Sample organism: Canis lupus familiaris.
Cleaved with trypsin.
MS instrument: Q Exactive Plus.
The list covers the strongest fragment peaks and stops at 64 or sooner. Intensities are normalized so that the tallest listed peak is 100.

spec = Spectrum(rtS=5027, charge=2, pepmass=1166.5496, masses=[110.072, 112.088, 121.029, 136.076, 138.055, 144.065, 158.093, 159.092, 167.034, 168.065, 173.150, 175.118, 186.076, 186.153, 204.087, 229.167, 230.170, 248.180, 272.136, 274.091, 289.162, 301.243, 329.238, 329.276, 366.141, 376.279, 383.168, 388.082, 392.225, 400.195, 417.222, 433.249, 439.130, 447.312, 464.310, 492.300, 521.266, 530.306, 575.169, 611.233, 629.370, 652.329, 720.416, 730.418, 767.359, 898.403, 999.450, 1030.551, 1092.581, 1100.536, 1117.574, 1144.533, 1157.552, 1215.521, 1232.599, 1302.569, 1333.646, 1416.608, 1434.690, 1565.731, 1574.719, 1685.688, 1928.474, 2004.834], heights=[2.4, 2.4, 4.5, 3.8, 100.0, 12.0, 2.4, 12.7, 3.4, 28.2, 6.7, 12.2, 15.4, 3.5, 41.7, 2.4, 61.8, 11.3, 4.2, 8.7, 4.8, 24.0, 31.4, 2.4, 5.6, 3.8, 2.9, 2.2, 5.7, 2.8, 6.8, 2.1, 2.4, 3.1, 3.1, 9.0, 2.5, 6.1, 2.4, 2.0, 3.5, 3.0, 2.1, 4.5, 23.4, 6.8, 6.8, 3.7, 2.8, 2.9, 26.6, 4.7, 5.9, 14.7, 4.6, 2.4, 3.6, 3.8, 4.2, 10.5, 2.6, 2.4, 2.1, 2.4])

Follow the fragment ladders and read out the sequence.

Taking the precursor at m/z 1166.5496 with its charge of 2+, we get a neutral mass of 2331.085 Da.

y ions, from the C-terminus, starting at water plus a proton (19.018):
y1 175.118: +156.100 = R
y2 289.162: +114.044 = N
y3 417.222: +128.060 = Q
y4 530.306: +113.084 = L/I
y5 629.370: +99.064 = V
y6 730.418: +101.048 = T
y 1030.551: +300.133 = tentatively H + Y, or N + W, order unknown
y 1117.574: +87.023 = S
y 1232.599: +115.025 = D
y 1333.646: +101.047 = T
y 1434.690: +101.044 = T
y 1565.731: +131.041 = M
MH+ minus the last y ion: 766.36 = a stretch of undetermined residues

The b-ion series, read from the N-terminus, with a start of 1.007 (one proton):
b1 329.238: +328.231 = V with the terminal +229.16
b2 492.300: +163.062 = Y
b3 652.329: +160.029 = C(+57.02)
b4 767.359: +115.030 = D
b5 898.403: +131.044 = M
b6 999.450: +101.047 = T
b8 1215.521: +216.071 = tentatively D + T, or E + S, order unknown
b9 1302.569: +87.048 = S
b 1416.608: +114.039 = a mass that would fit N, or G + G

Given the precursor mass, the b ion at 1416.608 and the y ion at 730.418 break bonds that are 186.07 apart: W

Together the steps give [TMT6plex]-VYC[Carbamidomethyl]DMTTDS{114.039}WTVLQNR, with each open stretch written as its mass. Mass does not tell L from I, so L stands for either.

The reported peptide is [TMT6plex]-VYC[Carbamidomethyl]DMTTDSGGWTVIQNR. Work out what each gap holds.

GG weighs 114.043, for the gap of 114.039.
Peptide mass: 2331.083 Da (calculated).

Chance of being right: 0.99
Ions assigned: 112.088: imm. R-NH3, 136.076: imm. Y, 158.093: y1-NH3, 159.092: imm. W, 175.118: y1, 230.170: cleaved tag, 272.136: y2-NH3, 289.162: y2, 301.243: a1, 329.238: b1, 400.195: y3-NH3, 417.222: y3, 439.130: internal YC[Carbamidomethyl]D, 464.310: a2, 492.300: b2, 530.306: y4, 629.370: y5, 652.329: b3, 730.418: y6, 767.359: b4, 898.403: b5, 999.450: b6, 1030.551: y9, 1100.536: y10-NH3, 1117.574: y10, 1157.552: precursor-H2O^2, 1215.521: b8, 1232.599: y11, 1302.569: b9, 1333.646: y12, 1416.608: b11, 1434.690: y13, 1565.731: y14, 1685.688: b13-H2O